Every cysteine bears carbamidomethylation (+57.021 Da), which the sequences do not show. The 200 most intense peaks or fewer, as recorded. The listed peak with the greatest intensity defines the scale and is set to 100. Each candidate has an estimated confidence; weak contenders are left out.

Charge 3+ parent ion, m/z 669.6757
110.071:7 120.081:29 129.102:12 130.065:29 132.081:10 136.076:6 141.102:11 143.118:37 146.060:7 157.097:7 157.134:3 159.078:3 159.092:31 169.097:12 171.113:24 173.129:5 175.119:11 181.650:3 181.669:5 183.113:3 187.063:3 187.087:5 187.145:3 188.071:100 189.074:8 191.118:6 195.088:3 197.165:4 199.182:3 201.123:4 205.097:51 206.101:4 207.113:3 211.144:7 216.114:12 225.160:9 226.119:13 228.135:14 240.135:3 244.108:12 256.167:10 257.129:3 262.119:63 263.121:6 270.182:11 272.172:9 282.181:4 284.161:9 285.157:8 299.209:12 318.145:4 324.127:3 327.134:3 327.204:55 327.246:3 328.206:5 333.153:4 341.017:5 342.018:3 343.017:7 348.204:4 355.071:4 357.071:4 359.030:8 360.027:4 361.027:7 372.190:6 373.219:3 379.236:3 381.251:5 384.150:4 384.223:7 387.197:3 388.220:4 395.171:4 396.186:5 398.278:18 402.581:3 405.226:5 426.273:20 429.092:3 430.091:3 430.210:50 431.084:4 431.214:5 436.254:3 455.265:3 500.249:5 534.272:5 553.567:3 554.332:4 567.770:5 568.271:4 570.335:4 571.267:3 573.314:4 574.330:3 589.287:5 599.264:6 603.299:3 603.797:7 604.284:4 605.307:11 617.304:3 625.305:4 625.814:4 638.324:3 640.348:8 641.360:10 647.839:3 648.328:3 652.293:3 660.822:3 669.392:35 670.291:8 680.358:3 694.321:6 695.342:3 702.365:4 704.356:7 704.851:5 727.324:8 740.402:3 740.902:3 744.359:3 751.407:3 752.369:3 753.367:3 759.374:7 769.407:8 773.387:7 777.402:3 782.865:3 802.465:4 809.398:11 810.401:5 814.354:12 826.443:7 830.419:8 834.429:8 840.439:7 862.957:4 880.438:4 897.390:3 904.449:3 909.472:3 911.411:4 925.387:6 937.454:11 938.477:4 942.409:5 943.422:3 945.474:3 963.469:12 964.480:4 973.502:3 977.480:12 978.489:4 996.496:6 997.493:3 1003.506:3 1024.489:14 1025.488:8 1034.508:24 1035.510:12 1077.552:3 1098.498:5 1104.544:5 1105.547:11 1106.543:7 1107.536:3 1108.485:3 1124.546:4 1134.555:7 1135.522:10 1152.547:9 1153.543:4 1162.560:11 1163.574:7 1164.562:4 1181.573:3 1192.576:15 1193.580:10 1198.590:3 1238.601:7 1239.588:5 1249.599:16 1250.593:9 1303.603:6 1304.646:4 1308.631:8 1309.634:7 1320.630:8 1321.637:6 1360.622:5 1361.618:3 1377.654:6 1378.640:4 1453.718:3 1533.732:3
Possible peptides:
* AVVGVQSGAGFAEGHPLPAGW [high, 99%]
Calculated monoisotopic mass: 2006.0010 Da
Precursor error: +2.1 ppm
Explained intensity: 38%
Cleavages seen: 17 of 20
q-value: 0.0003
Protein's organism: Mycobacterium tuberculosis
Assignments: 110.071 imm(H), 120.081 imm(F), 143.118 a2+, 159.092 imm(W), 171.113 b2+, 187.087 y1-H2O+, 205.097 y1+, 206.101 y1+ 13C, 226.119 internal PAG, 244.108 y2-H2O+, 256.167 internal VVG, 262.119 y2+, 263.121 y2+ 13C, 270.182 b3+, 282.181 internal LPA, 285.157 internal GVQ, 299.209 a4+, 327.204 b4+, 328.206 b4+ 13C, 333.153 y3+, 348.204 internal HPL, 372.190 internal GVQS, 379.236 internal PLPA, 384.223 internal VGVQ, 395.171 internal AEGH, 398.278 a5+, 405.226 internal GHPL, 426.273 b5+, 430.210 y4+, 431.214 y4+ 13C, 436.254 internal PLPAG, 554.332 b6+, 640.348 y6+, 641.360 b7+, 751.407 b9-H2O+, 777.402 y7+, 782.865 y16-NH3++, 826.443 b10+, 834.429 y8+, 963.469 y9+, 964.480 y9+ 13C, 1034.508 y10+, 1035.510 y10+ 13C, 1181.573 y11+, 1238.601 y12+

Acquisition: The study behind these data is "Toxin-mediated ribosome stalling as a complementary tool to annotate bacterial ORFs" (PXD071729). The specimen is from Mycobacterium tuberculosis H37Rv. Digestion: trypsin. Acquisition instrument: Orbitrap Eclipse.